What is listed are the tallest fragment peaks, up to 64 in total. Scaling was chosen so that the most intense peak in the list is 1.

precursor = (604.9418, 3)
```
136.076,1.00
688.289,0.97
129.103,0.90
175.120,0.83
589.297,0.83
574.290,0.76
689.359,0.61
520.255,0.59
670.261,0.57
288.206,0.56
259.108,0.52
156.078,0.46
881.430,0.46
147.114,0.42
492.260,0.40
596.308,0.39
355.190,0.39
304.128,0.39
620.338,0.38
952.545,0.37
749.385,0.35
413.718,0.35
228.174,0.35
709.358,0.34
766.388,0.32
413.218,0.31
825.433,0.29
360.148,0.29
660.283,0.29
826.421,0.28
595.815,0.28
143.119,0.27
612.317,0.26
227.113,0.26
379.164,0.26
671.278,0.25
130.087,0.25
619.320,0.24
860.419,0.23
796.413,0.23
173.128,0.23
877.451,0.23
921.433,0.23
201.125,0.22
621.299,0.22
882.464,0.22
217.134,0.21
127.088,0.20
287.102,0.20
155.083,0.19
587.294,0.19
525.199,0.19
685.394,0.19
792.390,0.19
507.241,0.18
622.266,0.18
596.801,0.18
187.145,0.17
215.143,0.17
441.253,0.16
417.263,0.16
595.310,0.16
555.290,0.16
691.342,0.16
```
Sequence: GAHGDSYPFDGPGNTLAH
ID confidence: 90%
Other contenders: nothing close
Modifications: none
Formula: C79H109N23O27
Calculated monoisotopic mass: 1811.7863 Da
Mass error: +9.5 ppm
Matched intensity: 19%
Cleavages seen: 8 of 17
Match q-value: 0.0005
Organism: Homo sapiens
Specificity: one end was not made by the enzyme
Fragment annotation:
```
136.076,1.00 = Imm-Y
688.289,0.97 = none
129.103,0.90 = none
175.120,0.83 = none
589.297,0.83 = none
574.290,0.76 = none
689.359,0.61 = none
520.255,0.59 = none
670.261,0.57 = b7-H2O
288.206,0.56 = none
259.108,0.52 = none
156.078,0.46 = y1
881.430,0.46 = none
147.114,0.42 = none
492.260,0.40 = none
596.308,0.39 = none
355.190,0.39 = y7^2
304.128,0.39 = none
620.338,0.38 = none
952.545,0.37 = none
749.385,0.35 = none
413.718,0.35 = none
228.174,0.35 = none
709.358,0.34 = y7
766.388,0.32 = y8
413.218,0.31 = none
825.433,0.29 = none
360.148,0.29 = none
660.283,0.29 = none
826.421,0.28 = none
595.815,0.28 = none
143.119,0.27 = none
612.317,0.26 = y6
227.113,0.26 = y2
379.164,0.26 = none
671.278,0.25 = none
130.087,0.25 = none
619.320,0.24 = none
860.419,0.23 = none
796.413,0.23 = none
173.128,0.23 = none
877.451,0.23 = none
921.433,0.23 = none
201.125,0.22 = none
621.299,0.22 = none
882.464,0.22 = none
217.134,0.21 = none
127.088,0.20 = none
287.102,0.20 = none
155.083,0.19 = none
587.294,0.19 = none
525.199,0.19 = b6
685.394,0.19 = none
792.390,0.19 = none
507.241,0.18 = none
622.266,0.18 = none
596.801,0.18 = none
187.145,0.17 = none
215.143,0.17 = none
441.253,0.16 = y4
417.263,0.16 = none
595.310,0.16 = none
555.290,0.16 = y5
691.342,0.16 = y7-H2O
```

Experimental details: Organism(s): Homo sapiens. Proteins were cut into peptides with trypsin. The peptide ions were fragmented by HCD; the mass spectrometer was Q Exactive HF.